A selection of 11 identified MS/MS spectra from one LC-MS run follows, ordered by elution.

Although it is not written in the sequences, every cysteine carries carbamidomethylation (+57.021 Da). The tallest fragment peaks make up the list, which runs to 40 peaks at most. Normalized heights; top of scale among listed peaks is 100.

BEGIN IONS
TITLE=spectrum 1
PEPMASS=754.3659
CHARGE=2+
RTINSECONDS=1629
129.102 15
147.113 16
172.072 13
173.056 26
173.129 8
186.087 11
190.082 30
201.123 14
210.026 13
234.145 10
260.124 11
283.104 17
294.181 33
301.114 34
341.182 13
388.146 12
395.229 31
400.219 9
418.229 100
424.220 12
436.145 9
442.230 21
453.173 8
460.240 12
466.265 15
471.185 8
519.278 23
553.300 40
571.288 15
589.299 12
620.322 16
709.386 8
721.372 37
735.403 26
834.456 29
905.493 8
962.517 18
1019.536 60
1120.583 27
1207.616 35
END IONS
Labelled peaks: 147.113 y(1), 234.145 y(2), 418.229 y(4), 519.278 y(5), 620.322 y(6), 721.372 y(7), 834.456 y(8), 905.493 y(9), 962.517 y(10), 1019.536 y(11), 1120.583 y(12), 1207.616 y(13), 173.056 b(2), 301.114 b(3), 388.146 b(4), 129.102 y(1)-H2O, 400.219 y(4)-H2O, 283.104 b(3)-H2O, 471.185 b(5)-H2O, 186.087 int(GQ)
What it could be:
1. DGQSTGGALTTTPSSK - 0.99

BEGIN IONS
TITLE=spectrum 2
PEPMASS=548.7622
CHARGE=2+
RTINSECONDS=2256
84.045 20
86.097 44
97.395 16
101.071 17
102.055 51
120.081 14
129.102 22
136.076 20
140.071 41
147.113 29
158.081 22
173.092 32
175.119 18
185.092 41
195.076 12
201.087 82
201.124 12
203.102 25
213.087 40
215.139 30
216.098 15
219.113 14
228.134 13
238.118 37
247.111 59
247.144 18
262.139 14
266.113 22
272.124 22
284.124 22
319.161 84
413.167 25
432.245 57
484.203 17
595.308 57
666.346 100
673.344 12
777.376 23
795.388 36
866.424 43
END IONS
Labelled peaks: 147.113 y(1), 262.139 y(2), 319.161 y(3), 432.245 y(4), 595.308 y(5), 666.346 y(6), 795.388 y(7), 866.424 y(8), 129.102 y(1)-H2O, 777.376 y(7)-H2O, 213.087 b(2)-H2O, 284.124 b(3)-H2O, 413.167 b(4)-H2O, 484.203 b(5)-H2O, 102.055 a(1), 203.102 a(2), 173.092 int(TA), 201.087 int(AE), 272.124 int(AEA), 84.045 imm. E-H2O, 86.097 imm. L/I, 136.076 imm. Y
What it could be:
1. ETAEAYLGDK - 0.99

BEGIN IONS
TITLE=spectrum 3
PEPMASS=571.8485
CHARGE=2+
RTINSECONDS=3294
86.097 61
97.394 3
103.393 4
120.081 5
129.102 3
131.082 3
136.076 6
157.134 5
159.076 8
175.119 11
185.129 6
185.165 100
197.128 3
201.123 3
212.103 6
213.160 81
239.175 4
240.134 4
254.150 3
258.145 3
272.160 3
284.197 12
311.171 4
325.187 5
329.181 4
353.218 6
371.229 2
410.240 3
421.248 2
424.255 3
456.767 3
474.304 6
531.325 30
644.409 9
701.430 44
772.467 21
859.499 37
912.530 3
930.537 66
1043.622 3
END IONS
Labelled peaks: 175.119 y(1), 474.304 y(4), 531.325 y(5), 644.409 y(6), 701.430 y(7), 772.467 y(8), 859.499 y(9), 930.537 y(10), 1043.622 y(11), 213.160 b(2), 284.197 b(3), 371.229 b(4), 421.248 y(9)-H2O²⁺, 912.530 y(10)-H2O, 456.767 y(10)-H2O²⁺, 353.218 b(4)-H2O, 424.255 b(5)-H2O, 185.165 a(2), 131.082 int(AS-CO), 157.134 int(LA-CO), 159.076 int(AS), 185.129 int(LA), 201.123 int(SI), 240.134 int(LGS-H2O), 254.150 int(LAS-H2O), 258.145 int(LGS), 272.160 int(LAS), 329.181 int(SAGL), 86.097 imm. L/I
What it could be:
1. VLASAGLGSIVR - 0.99

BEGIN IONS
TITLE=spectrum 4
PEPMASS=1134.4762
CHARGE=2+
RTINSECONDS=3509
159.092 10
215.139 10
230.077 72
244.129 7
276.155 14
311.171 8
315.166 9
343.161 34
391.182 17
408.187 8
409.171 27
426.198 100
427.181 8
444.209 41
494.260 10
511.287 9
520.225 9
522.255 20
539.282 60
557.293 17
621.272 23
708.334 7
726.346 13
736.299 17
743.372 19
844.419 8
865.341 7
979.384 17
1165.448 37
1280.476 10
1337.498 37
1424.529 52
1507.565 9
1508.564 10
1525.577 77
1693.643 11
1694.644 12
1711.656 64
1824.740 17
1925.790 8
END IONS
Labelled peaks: 276.155 y(2), 391.182 y(3), 520.225 y(4), 621.272 y(5), 736.299 y(6), 865.341 y(7), 979.384 y(8), 1165.448 y(10), 1280.476 y(11), 1337.498 y(12), 1424.529 y(13), 1525.577 y(14), 1711.656 y(15), 1824.740 y(16), 1925.790 y(17), 230.077 b(2), 343.161 b(3), 444.209 b(4), 557.293 b(5), 743.372 b(6), 844.419 b(7), 1507.565 y(14)-H2O, 1693.643 y(15)-H2O, 1694.644 y(15)-NH3, 426.198 b(4)-H2O, 427.181 b(4)-NH3, 539.282 b(5)-H2O, 726.346 b(6)-NH3, 315.166 a(3), 215.139 int(LT), 244.129 int(DK), 159.092 imm. W, 1508.564 y(14)-H2O+i
What it could be:
1. DNLTLWTSGDGENEDTEDKE - 0.99

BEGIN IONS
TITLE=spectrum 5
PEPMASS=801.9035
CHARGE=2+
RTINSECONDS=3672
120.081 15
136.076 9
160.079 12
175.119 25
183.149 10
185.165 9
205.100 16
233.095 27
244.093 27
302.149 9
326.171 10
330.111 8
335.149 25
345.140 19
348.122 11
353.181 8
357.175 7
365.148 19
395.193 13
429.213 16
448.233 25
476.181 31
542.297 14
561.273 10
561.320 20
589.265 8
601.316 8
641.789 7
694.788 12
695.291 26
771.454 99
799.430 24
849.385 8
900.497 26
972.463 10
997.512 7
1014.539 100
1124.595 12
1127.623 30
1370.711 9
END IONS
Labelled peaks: 175.119 y(1), 335.149 y(2), 448.233 y(3), 561.320 y(4), 771.454 y(6), 900.497 y(7), 1014.539 y(8), 1127.623 y(9), 1370.711 y(11), 233.095 b(2), 348.122 b(3), 476.181 b(4), 589.265 b(5), 997.512 y(8)-NH3, 330.111 b(3)-H2O, 205.100 a(2), 561.273 a(5), 244.093 int(DQ), 345.140 int(TDQ), 357.175 int(DQI)
What it could be:
1. MTDQINEPILLCR - 0.99

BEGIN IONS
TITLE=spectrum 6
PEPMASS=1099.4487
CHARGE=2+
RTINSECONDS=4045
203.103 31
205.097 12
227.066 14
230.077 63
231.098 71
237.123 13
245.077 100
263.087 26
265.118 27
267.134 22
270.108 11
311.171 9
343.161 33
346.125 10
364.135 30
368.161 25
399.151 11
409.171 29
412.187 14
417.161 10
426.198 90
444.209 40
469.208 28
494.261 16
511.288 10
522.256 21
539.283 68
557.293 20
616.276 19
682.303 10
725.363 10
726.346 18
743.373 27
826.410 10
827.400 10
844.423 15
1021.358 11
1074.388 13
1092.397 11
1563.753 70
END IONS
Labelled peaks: 263.087 y(2), 364.135 y(3), 230.077 b(2), 343.161 b(3), 444.209 b(4), 557.293 b(5), 743.373 b(6), 844.423 b(7), 245.077 y(2)-H2O, 346.125 y(3)-H2O, 417.161 y(4)-H2O, 426.198 b(4)-H2O, 539.283 b(5)-H2O, 725.363 b(6)-H2O, 726.346 b(6)-NH3, 826.410 b(7)-H2O, 827.400 b(7)-NH3, 203.103 int(ET-CO), 231.098 int(ET)
What it could be:
1. DNLTLWTSETDQDEDATED - 0.90

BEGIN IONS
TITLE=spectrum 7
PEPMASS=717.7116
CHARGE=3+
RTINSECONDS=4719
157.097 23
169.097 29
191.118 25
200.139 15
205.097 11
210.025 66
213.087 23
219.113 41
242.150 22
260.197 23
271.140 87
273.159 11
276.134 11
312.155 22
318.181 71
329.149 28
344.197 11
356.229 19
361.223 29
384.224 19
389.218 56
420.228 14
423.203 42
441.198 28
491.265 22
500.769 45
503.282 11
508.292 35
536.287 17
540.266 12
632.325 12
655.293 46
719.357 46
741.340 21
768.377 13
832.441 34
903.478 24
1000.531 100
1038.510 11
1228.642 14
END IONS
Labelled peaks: 260.197 y(2), 503.282 y(4), 632.325 y(5), 719.357 y(6), 832.441 y(7), 903.478 y(8), 1000.531 y(9), 500.769 y(9)²⁺, 1228.642 y(11), 157.097 b(2), 271.140 b(3), 384.224 b(4), 1038.510 b(10), 356.229 a(4), 312.155 int(PDV), 441.198 int(PDVE), 540.266 int(PDVEV), 655.293 int(PDVEVD)
What it could be:
1. GVNLPDVEVDLPALSEQDIK - 0.99

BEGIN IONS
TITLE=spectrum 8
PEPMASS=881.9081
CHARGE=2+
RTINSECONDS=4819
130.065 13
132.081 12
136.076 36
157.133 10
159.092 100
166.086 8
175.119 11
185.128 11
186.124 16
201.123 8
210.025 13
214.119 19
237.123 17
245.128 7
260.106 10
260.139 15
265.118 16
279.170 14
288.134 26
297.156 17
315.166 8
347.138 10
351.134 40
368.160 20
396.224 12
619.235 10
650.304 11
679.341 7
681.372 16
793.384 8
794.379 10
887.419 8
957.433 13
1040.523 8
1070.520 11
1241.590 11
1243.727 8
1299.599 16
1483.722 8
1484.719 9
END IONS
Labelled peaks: 175.119 y(1), 679.341 y(5), 957.433 y(7), 1070.520 y(8), 265.118 b(2), 237.123 a(2), 136.076 imm. Y
What it could be:
1. TYVEEAIYDEFVER - 0.90

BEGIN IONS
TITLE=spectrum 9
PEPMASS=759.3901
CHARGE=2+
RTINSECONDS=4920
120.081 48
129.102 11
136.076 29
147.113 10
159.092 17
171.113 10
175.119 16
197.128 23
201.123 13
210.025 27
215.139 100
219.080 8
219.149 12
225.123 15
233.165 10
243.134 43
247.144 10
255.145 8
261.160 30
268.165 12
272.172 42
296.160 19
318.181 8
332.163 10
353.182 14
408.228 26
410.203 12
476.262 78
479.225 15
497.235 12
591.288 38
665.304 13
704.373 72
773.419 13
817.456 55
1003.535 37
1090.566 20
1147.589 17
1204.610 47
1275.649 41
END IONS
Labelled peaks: 175.119 y(1), 272.172 y(2), 476.262 y(4), 591.288 y(5), 704.373 y(6), 817.456 y(7), 1003.535 y(8), 1090.566 y(9), 1147.589 y(10), 1204.610 y(11), 1275.649 y(12), 243.134 b(2), 255.145 y(2)-NH3, 225.123 b(2)-H2O, 296.160 b(3)-H2O, 353.182 b(4)-H2O, 410.203 b(5)-H2O, 497.235 b(6)-H2O, 215.139 a(2), 120.081 imm. F, 159.092 imm. W
What it could be:
1. ELAGGSWLLDGFPR - 0.99

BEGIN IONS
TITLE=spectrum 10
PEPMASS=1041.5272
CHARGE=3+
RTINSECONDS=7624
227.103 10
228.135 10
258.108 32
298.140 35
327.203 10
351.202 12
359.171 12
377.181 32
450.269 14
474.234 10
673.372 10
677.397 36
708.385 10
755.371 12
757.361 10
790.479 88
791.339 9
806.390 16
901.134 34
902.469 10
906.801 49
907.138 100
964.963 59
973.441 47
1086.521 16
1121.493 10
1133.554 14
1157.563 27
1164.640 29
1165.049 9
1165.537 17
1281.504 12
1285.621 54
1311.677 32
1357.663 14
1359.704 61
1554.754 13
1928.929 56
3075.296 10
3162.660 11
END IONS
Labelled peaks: 757.361 y(6), 973.441 y(8), 1086.521 y(9), 1157.563 y(10), 1285.621 y(12), 1554.754 y(15), 806.390 y(16)²⁺, 1928.929 y(19), 964.963 y(19)²⁺, 1359.704 y(27)²⁺, 258.108 b(3), 755.371 b(8), 327.203 int(VNI), 351.202 int(PPGV), 450.269 int(PPGVV)
What it could be:
1. EAGFPPGVVNIIPGYGPTAGAAISEHMDINK - 0.90

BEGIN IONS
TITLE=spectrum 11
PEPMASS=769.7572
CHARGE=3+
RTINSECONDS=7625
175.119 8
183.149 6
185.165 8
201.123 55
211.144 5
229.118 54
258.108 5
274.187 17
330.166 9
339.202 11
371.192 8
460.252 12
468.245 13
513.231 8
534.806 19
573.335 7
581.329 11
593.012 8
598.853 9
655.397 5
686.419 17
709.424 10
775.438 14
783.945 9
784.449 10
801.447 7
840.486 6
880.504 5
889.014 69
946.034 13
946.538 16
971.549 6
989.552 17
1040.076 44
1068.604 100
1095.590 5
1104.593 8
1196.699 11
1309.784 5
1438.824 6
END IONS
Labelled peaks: 175.119 y(1), 274.187 y(2), 460.252 y(4), 573.335 y(5), 686.419 y(6), 801.447 y(7), 971.549 y(9), 1068.604 y(10), 534.806 y(10)²⁺, 1196.699 y(11), 598.853 y(11)²⁺, 1309.784 y(12), 655.397 y(12)²⁺, 1438.824 y(13), 783.945 y(14)²⁺, 840.486 y(15)²⁺, 889.014 y(16)²⁺, 946.034 y(17)²⁺, 989.552 y(18)²⁺, 1040.076 y(19)²⁺, 1104.593 y(20)²⁺, 229.118 b(2), 330.166 b(3), 775.438 y(14)-NH3²⁺, 880.504 y(16)-NH3²⁺, 1095.590 y(20)-H2O²⁺, 513.231 b(5)-H2O, 201.123 a(2), 183.149 int(PL-CO), 211.144 int(PL), 258.108 int(QE), 339.202 int(PLQ), 371.192 int(LQE), 468.245 int(PLQE), 581.329 int(PLQEL), 709.424 int(PLQELK), 784.449 y(14)²⁺+i, 946.538 y(17)²⁺+i
What it could be:
1. VETSNPLQELKPGLDLLGEVR - 0.99

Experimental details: Sample source (organism): Porites lobata. Reciprocal transplant experiment with lobe coral colonies from a polluted nearshore site and a less polluted offshore site, testing whether the populations are locally adapted. Fragments of three colonies per population were back- or cross-transplanted for 30 days (4 origin-by-site treatments) and the coral host proteome was compared. Sample details: material: coral fragment; extract: host S9 post-mitochondrial protein fraction, tryptic digest. The proteins underwent trypsin digestion. The fragmentation method was HCD, and the measurements were made on Q Exactive.